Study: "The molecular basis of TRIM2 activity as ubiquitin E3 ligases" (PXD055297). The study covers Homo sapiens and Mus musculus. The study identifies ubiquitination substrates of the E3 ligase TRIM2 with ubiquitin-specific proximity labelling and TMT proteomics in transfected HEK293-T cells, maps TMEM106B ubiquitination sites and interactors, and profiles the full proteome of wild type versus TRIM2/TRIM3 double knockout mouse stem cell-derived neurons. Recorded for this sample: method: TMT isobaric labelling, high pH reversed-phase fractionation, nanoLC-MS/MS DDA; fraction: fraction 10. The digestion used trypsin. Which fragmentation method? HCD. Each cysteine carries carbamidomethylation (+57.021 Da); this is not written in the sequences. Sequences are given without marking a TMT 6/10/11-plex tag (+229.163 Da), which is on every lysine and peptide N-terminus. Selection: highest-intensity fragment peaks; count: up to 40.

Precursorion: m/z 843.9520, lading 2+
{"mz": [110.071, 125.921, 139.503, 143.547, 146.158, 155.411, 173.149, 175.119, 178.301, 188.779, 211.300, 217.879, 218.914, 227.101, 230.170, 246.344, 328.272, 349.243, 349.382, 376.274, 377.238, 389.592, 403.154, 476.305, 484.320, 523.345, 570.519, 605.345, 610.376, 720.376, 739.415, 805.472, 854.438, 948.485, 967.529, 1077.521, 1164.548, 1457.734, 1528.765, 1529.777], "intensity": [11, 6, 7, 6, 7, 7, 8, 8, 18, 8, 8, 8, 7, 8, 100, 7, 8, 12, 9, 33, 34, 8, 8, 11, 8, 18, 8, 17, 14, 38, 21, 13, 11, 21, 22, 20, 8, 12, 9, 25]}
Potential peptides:
- FVEDLDESFK 99%
PTMs: only the fixed ones
Molecular formula: C72[13C]8H121N13[15N]2O24
Precursor error: -1.4 ppm
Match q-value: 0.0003
Protein's organism: Homo sapiens
Ions assigned: whole tag at 230.170; b4+ at 720.376; b1+ at 377.238; y1+ at 376.274; y6+ at 967.529; y4+ at 739.415; b6+ at 948.485; b7+ at 1077.521; y2+ at 523.345; b3+ at 605.345; y3+ at 610.376; a1+ at 349.243; y5+ at 854.438; b2+ at 476.305; b8+ at 1164.548